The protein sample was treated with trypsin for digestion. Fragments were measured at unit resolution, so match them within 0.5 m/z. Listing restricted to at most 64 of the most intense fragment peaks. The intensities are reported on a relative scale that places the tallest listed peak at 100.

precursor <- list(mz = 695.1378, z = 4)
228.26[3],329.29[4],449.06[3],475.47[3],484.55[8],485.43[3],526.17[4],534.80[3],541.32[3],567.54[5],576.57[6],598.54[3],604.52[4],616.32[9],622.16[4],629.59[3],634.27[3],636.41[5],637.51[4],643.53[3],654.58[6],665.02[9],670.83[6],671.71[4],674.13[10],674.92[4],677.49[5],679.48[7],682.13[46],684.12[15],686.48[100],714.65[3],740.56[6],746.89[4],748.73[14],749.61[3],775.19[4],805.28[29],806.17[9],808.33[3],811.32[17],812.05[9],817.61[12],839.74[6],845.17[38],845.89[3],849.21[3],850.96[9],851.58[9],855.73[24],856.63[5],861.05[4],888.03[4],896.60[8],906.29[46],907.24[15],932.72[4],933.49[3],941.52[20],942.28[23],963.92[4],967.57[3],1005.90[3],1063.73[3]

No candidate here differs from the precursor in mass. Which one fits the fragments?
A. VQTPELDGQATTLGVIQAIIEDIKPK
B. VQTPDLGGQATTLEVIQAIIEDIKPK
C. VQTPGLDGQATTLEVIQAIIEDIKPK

Selected: B, VQTPDLGGQATTLEVIQAIIEDIKPK.

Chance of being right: 99%
Fragment ions:
228.26: b2+
329.29: b3+
541.32: b5+
636.41: b6-H2O+
684.12: y12++ or y19-H2O+++
748.73: y13++
805.28: y14++
811.32: y23-H2O+++
850.96: y24+++
855.73: y15++
896.60: b9+
906.29: y16++
941.52: y17++
967.57: b10+